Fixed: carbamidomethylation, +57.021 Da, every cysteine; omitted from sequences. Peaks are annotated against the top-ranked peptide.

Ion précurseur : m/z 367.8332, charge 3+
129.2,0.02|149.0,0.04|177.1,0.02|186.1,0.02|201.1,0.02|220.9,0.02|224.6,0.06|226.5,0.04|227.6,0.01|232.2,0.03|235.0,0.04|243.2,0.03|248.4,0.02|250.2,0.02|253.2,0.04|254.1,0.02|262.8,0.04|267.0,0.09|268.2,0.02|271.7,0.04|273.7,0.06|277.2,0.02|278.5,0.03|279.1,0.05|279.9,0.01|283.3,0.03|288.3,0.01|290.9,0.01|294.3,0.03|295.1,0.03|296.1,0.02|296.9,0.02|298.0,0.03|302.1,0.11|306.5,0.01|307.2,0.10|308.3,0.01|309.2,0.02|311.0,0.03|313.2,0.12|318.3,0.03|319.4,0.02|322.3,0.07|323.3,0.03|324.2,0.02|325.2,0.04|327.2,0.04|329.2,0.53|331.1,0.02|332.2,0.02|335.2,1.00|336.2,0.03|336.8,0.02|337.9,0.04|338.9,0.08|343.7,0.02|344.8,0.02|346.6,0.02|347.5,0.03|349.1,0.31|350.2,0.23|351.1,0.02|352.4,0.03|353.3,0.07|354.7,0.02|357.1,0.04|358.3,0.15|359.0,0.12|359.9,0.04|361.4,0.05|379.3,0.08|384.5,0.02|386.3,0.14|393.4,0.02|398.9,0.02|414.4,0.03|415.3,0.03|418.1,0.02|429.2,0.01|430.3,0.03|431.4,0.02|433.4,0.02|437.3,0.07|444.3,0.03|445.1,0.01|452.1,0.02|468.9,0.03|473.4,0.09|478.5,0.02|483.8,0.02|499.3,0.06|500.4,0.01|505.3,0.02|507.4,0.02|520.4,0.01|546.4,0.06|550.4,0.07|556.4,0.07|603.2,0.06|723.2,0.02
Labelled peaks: 232.2 = y2; 379.3 = y3; 546.4 = y4; 603.2 = y5; 302.1 = y5^2+; 473.4 = y9^2+; 386.3 = b4; 499.3 = b5; 556.4 = b6; 313.2 = b7-H3PO4^2+; 415.3 = b9-H3PO4^2+; 358.3 = a4; 335.2 = parent-H3PO4^3+; 500.4 = b5 isotope
Ranked matches: {"RGGDLGS[Phospho]FGR": "99%"}
Mods: phosphorylation on S7
Monoisotopic mass: 1100.4764 Da
Precursor mass error: +1.2 ppm
Cleavages seen: 6 of 9

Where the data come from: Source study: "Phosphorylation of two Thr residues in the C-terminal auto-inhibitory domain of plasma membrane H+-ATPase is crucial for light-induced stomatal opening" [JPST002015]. Sample from Arabidopsis thaliana. Conditions of this sample: material: guard cell protoplasts; extract: phosphopeptides (HAMMOC enrichment). Protein digestion was performed with trypsin. The instrument was LTQ Orbitrap. Fragment masses are of low resolution, good to about 0.5 m/z.